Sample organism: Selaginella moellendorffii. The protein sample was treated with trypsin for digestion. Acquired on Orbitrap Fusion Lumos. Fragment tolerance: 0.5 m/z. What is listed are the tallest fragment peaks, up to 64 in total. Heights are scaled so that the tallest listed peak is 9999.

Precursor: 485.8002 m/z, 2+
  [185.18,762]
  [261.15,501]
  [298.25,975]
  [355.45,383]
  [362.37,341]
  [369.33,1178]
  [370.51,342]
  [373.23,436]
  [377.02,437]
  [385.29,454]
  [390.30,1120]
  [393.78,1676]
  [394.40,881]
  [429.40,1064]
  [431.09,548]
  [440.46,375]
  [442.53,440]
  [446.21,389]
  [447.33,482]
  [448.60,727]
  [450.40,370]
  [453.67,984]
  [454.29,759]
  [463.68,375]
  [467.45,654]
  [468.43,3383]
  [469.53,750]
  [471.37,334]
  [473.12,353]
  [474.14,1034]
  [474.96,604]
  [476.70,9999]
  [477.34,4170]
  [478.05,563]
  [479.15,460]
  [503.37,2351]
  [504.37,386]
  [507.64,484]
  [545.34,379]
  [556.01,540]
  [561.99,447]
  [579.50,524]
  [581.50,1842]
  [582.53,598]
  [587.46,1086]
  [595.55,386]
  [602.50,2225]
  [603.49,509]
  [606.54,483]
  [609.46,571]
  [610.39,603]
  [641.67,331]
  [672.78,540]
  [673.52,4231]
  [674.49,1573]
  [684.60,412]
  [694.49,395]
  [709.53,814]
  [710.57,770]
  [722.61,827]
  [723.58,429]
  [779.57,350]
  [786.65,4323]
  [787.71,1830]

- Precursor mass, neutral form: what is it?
  Using (m/z − 1.00728) × 2, the mass is 969.586 Da.

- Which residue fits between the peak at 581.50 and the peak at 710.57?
  Spacing 129.07 -> glutamate (E), residue mass 129.04.

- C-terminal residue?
  Lysine, symbol K.

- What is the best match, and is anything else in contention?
  ALIAVIENK (0.99)

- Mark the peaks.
  261.15 [y2+], 390.30 [y3+], 503.37 [y4+], 602.50 [y5+], 673.52 [y6+], 786.65 [y7+], 393.78 [y7++], 185.18 [b2+], 298.25 [b3+], 369.33 [b4+], 468.43 [b5+], 581.50 [b6+], 710.57 [b7+], 373.23 [y3-NH3+], 440.46 [a5+], 476.70 [precursor-H2O++], 370.51 [b4+ M+1], 469.53 [b5+ M+1], 504.37 [y4+ M+1], 582.53 [b6+ M+1], 603.49 [y5+ M+1], 674.49 [y6+ M+1], 787.71 [y7+ M+1]

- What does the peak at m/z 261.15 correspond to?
  The peak at m/z 261.15 is the ion y2+, which here means the last 2 residues (NK), charge 1+.

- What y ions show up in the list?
  y2, y3, y4, y5, y6 and y7.